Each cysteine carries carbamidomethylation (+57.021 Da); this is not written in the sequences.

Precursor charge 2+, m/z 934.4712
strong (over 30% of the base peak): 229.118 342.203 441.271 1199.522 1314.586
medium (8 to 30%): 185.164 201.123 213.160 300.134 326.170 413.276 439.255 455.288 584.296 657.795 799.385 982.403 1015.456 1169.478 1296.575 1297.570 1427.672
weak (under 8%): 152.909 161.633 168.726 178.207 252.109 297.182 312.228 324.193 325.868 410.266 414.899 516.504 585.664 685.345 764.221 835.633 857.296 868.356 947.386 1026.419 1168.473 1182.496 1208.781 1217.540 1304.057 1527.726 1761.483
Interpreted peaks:
m/z 185.16: LV-CO internal
m/z 201.12: a(2)
m/z 213.16: LV internal
m/z 229.12: b(2)
m/z 252.11: HN internal
m/z 300.13: PW[Oxidation] internal
m/z 324.19: b(3)-H2O
m/z 342.20: b(3)
m/z 413.28: a(4)
m/z 441.27: b(4)
m/z 455.29: ELVL internal
m/z 584.30: y(4)
m/z 657.80: y(10)^2
m/z 685.35: y(5)
m/z 799.39: y(6)
m/z 1015.46: y(8)
m/z 1199.52: y(9)-H2O
m/z 1217.54: y(9)
m/z 1296.58: y(10)-H2O
m/z 1297.57: y(10)-NH3
m/z 1314.59: y(10)
m/z 1427.67: y(11)
Interpretation: VELVLPW[Oxidation]TDNTHNWK
Reliability: less likely
Runners-up: VEIVLPW[Oxidation]TDNTHNWK (less likely)
These differ only by I and L, which have the same mass.

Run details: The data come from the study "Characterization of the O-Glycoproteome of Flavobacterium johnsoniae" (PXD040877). The sample is from Flavobacterium johnsoniae UW101. Experimental condition: strain: UW101; extract: SDS-PAGE gel bands, trypsin digest. The protease here was trypsin. The mass spectrometer was Orbitrap Fusion Lumos.